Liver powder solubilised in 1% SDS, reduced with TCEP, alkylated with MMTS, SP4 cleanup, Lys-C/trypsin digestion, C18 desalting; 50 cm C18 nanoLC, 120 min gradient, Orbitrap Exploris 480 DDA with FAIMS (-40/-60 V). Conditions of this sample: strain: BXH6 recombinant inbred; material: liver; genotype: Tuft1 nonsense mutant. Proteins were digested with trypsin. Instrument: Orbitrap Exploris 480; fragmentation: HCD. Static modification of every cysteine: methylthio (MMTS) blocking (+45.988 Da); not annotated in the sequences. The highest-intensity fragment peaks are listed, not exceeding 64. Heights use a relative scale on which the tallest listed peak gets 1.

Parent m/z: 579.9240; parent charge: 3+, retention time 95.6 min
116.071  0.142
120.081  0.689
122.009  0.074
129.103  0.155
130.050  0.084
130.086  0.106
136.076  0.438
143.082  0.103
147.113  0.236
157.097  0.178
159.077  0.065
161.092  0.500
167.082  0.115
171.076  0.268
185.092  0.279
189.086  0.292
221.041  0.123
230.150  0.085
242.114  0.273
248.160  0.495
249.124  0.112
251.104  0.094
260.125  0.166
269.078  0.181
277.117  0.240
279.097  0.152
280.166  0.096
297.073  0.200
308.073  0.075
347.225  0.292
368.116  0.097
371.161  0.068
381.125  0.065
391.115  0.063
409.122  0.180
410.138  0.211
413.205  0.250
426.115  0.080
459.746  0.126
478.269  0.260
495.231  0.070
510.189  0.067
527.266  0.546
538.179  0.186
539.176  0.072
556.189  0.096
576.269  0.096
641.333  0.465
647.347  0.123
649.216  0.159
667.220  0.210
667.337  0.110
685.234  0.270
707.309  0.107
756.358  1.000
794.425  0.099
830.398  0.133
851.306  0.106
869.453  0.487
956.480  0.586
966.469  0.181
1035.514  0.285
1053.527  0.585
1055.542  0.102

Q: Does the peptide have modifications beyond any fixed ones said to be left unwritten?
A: Negative.

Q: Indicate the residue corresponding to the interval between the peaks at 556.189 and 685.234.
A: The gap is 129.045, which matches glutamate (E), residue mass 129.043.

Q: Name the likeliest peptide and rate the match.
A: TSACFEPSLDYMVTK [99%]

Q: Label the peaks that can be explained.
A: 756.36: y6 | 120.08: imm(F) | 956.48: y8 | 1053.53: y9 | 527.27: y9^2+ | 161.09: a2 | 248.16: y2 | 869.45: y7 | 641.33: y5 | 136.08: imm(Y) | 189.09: b2 | 347.23: y3 | 1035.51: y9-H2O | 185.09: int PS | 242.11: b3-H2O | 685.23: b6 | 171.08: b2-H2O | 478.27: y4 | 413.21: int PSLD | 277.12: int FE | 147.11: y1 | 410.14: int DYM | 667.22: b6-H2O | 297.07: int CF | 538.18: b5-H2O | 269.08: int CF-CO | 409.12: b4 | 157.10: int PS-CO | 260.13: b3 | 129.10: y1-H2O | 279.10: int DY | 116.07: y2-NH3^2+ | 221.04: int AC | 167.08: int PS-H2O | 249.12: int FE-CO | 707.31: int PSLDYM | 130.09: y1-NH3 | 851.31: b8-H2O | 556.19: b5 | 576.27: int PSLDY | 251.10: int DY-CO | 230.15: y2-H2O | 426.12: int CFE | 308.07: int SAC | 381.13: a4 | 159.08: int SA | 391.12: b4-H2O